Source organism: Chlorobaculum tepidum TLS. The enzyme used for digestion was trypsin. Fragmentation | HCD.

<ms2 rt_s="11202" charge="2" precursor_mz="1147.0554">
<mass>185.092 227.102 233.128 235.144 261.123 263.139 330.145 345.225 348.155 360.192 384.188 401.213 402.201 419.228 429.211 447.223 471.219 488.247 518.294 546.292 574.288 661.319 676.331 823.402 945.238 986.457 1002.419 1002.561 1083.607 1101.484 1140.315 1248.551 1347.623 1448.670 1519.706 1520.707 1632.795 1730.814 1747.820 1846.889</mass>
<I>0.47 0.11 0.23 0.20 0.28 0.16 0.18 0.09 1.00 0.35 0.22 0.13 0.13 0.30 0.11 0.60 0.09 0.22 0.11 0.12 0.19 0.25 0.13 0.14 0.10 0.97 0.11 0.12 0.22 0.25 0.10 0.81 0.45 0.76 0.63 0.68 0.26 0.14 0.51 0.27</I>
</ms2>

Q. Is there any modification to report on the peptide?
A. Modifications to report: none.

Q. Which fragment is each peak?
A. 401.213: y(3) | 488.247: y(4) | 676.331: y(6) | 823.402: y(7) | 986.457: y(8) | 1101.484: y(9) | 1248.551: y(10) | 1347.623: y(11) | 1448.670: y(12) | 1519.706: y(13) | 1632.795: y(14) | 1747.820: y(15) | 1846.889: y(16) | 185.092: b(2) | 348.155: b(3) | 447.223: b(4) | 546.292: b(5) | 661.319: b(6) | 384.188: y(3)-NH3 | 471.219: y(4)-NH3 | 330.145: b(3)-H2O | 429.211: b(4)-H2O | 419.228: a(4) | 518.294: a(5) | 227.102: int(PE) | 233.128: int(PY-CO) | 235.144: int(YV-CO) | 261.123: int(PY) | 263.139: int(YV) | 360.192: int(PYV) | 574.288: int(PYVVD) | 1520.707: y(13) M+1

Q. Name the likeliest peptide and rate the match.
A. SPYVVDLATVFDYFSTSPER, very high, 99%